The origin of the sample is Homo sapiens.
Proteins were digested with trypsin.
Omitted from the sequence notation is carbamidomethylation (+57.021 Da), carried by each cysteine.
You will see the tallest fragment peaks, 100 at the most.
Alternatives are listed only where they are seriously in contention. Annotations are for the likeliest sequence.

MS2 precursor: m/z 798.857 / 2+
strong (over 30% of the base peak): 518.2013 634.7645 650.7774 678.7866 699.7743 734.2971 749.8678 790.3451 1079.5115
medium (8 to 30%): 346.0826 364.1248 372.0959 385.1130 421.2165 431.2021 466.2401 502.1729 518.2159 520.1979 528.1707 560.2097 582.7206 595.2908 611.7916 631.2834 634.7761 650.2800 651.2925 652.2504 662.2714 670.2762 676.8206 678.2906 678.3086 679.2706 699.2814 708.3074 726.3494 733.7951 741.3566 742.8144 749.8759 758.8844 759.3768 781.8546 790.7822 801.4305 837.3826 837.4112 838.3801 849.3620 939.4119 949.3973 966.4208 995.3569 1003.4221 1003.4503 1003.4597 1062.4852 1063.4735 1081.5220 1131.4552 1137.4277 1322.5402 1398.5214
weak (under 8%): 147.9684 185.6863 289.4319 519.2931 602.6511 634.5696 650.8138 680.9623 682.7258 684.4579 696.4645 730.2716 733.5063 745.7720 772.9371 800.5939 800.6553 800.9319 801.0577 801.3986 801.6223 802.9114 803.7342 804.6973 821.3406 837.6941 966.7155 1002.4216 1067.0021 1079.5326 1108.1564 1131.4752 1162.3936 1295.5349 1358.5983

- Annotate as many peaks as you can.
  466.2401 (b4), 518.2013 (y3), 595.2908 (b5), 631.2834 (y4), 634.7645 (y9++), 678.2906 (y10++), 733.7951 (y11-NH3++), 749.8678 (precursor-H3PO4++), 790.3451 (precursor-NH3++), 837.3826 (b7), 949.3973 (b8-NH3), 966.4208 (b8), 1002.4216 (y7), 1062.4852 (b9-NH3), 1079.5115 (b9), 1131.4752 (y8), 1322.5402 (b10)

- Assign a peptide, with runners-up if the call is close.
  LQSHENQEIY(ph)QK 0.99

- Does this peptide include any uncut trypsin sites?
  None.

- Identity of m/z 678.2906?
  Peak m/z 678.2906 -> y10++: the last 10 residues (SHENQEIYQK), charge 2+.